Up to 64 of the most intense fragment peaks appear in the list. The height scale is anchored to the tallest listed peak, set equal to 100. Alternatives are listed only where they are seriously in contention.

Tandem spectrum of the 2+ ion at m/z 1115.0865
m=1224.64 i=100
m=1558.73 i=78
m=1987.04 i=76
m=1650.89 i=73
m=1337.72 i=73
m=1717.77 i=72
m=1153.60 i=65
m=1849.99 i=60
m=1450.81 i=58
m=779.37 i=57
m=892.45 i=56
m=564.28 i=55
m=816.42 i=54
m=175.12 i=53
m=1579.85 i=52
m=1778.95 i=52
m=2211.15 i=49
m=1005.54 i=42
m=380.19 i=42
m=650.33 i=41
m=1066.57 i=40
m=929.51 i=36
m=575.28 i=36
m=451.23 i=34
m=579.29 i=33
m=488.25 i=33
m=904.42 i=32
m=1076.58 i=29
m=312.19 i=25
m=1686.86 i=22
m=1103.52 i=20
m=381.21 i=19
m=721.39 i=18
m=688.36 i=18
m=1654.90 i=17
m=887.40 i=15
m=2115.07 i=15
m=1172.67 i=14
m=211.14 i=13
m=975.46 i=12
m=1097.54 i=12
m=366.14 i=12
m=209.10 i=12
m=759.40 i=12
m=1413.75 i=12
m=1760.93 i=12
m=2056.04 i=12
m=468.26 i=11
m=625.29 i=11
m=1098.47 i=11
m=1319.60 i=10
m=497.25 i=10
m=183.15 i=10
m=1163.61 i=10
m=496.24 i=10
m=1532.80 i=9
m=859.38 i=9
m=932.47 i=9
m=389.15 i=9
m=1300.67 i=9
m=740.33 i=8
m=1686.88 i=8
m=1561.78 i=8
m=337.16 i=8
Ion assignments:
175.12 y1 +R
488.25 y4 +PTD
575.28 y5 +S
688.36 y6 +L
759.40 y7 +A
816.42 y8 +G
929.51 y9 +L
1066.57 y10 +H
1153.60 y11 +S
1224.64 y12 +A
1337.72 y13 +L
1450.81 y14 +L
1579.85 y15 +E
1650.89 y16 +A
1778.95 y17 +Q
1849.99 y18 +A
1987.04 y19 +H
380.19 b3 +LEH
451.23 b4 +A
579.29 b5 +Q
650.33 b6 +A
779.37 b7 +E
892.45 b8 +L
1005.54 b9 +L
1076.58 b10 +A
1163.61 b11 +S
1300.67 b12 +H
1413.75 b13 +L
1654.90 b16 +GAL
1760.93 y17-H2O
209.10 int. HA
337.16 int. HAQ
Candidate peptides:
1) LEHAQAELLASHLGALSPTDR (99%)
Modifications: none | Elemental formula: C96H157N29O32 | Calculated monoisotopic mass: 2228.1549 Da | Backbone bonds with an ion: 17 of 20 | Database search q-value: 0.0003 | From protein: Geranyl diphosphate 2-C-methyltransferase (SRIMR7_02530, A0ABY3YTA6) | Location: 77-97 | Protein's organism: Streptomyces rimosus | Stretches of unproven order: L1-E2, P18-D20

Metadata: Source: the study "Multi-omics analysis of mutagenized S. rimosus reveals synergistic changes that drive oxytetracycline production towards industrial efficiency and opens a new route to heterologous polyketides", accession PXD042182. The sample was prepared from Streptomyces rimosus subsp. rimosus. Conditions of this sample: material: cells. Proteins were cut into peptides with trypsin. Analysis was carried out on Q Exactive HF. The peak lists were processed by MaxQuant, which moves fragments of known charge to their 1+ m/z.